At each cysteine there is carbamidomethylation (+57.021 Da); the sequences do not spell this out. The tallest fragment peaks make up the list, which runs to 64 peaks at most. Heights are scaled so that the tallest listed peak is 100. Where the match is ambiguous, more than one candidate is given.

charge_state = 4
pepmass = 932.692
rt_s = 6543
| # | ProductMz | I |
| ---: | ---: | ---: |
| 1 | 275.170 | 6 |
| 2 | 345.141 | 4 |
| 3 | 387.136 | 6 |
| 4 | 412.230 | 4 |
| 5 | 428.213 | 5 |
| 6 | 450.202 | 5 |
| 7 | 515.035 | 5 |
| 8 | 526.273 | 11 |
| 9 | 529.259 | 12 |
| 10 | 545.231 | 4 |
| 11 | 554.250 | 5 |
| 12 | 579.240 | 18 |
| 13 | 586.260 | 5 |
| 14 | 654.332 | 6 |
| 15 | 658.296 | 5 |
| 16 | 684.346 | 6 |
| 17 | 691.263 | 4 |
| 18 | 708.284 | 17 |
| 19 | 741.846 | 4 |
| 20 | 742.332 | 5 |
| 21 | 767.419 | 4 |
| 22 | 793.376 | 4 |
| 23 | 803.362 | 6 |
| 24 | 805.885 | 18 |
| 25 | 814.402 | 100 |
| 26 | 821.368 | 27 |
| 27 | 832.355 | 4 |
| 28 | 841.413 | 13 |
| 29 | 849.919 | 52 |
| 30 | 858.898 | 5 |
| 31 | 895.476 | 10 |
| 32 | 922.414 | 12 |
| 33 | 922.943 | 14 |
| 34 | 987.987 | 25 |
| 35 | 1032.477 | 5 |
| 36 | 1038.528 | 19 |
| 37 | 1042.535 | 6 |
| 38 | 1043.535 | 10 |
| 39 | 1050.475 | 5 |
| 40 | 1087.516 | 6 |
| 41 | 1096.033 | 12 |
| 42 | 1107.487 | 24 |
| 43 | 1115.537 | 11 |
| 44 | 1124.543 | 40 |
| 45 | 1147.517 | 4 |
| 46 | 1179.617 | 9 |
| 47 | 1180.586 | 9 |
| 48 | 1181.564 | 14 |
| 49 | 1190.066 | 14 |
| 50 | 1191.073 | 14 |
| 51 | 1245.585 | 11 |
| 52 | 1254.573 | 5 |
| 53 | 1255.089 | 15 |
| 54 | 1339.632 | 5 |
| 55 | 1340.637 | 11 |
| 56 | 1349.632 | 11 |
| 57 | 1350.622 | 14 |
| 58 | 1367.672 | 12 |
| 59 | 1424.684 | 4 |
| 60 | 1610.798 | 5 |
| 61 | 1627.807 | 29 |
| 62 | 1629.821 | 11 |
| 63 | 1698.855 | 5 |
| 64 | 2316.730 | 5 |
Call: AYSQEEITQGLEMGDTLYAPYSTHFQLQNHQK, 0.99
Modifications: none; Calculated mass: 3726.7260 Da; Intensity explained: 80%; Cleavages seen: 24 of 31; Stretches of unproven order: A1-Q4, L17-Y18, P20-Y21, S22-T23, Q31-K32
Matched peaks: y2 (275.170) | y3 (412.230) | y4 (526.273) | y5 (654.332) | y6 (767.419) | y7 (895.476) | y8 (1042.535) | y9 (1179.617) | y11 (1367.672) | y11(2+) (684.346) | y13 (1627.807) | y13(2+) (814.402) | y14 (1698.855) | y14(2+) (849.919) | y16(2+) (987.987) | y17(2+) (1038.528) | y18(2+) (1096.033) | y19(2+) (1124.543) | y20(2+) (1190.066) | y21(2+) (1254.573) | y23(2+) (1339.632) | b4 (450.202) | b5 (579.240) | b6 (708.284) | b7 (821.368) | b8 (922.414) | b9 (1050.475) | b10 (1107.487) | b12 (1349.632) | y13-NH3 (1610.798) | y13-NH3(2+) (805.885) | y14-NH3(2+) (841.413) | y15-NH3(2+) (922.943) | y18-NH3(2+) (1087.516) | y19-H2O(2+) (1115.537) | y20-NH3(2+) (1181.564) | y21-H2O(2+) (1245.585) | b6-NH3 (691.263) | b7-H2O (803.362) | b9-H2O (1032.477) | a7 (793.376) | int. SQE (345.141) | int. QGLE (428.213) | int. PYSTH (586.260)

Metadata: The sample comes from Mus musculus. Ten commonly used mouse syngeneic tumor models were characterised by proteomics, alongside genomics and transcriptomics, to compare them with human tumors for immuno-oncology model selection. Cells grown in vitro and tumors grown in immunocompetent strain-matched mice were split into membrane-enriched and soluble fractions. These runs are membrane fractions, one per model. Recorded for this sample: strain: 4T1; tumor type: breast cancer; extract: membrane-enriched fraction. Digested with trypsin. MS2 spectra: HCD, acquired on Q Exactive.